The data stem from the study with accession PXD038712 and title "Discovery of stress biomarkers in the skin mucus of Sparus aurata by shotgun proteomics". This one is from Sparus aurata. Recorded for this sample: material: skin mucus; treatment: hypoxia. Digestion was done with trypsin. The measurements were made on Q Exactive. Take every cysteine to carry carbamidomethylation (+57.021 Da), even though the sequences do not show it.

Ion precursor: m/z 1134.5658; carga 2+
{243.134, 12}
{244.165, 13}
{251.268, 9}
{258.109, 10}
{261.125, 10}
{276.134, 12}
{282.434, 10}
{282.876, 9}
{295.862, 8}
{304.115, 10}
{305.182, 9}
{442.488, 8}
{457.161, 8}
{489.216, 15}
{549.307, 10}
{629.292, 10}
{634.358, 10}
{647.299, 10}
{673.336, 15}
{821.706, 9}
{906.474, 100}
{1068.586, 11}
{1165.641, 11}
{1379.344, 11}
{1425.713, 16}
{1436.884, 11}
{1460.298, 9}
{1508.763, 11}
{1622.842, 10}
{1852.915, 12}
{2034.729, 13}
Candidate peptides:
- ELFQELSCEIIPPYMIASK [0.90]
Formula: C103H162N22O31S2
Precursor error: -2.1 ppm
Share of listed intensity explained: 45%
Bond coverage: 6 of 18
Precursor neutral mass: 2267.117 Da
What each peak is: 243.13 b(2), 305.18 y(3), 489.22 internal-PPYM, 549.31 y(5), 629.29 b(5)-H2O, 647.30 b(5), 673.34 internal-PPYMIA, 906.47 y(8), 1508.76 y(13)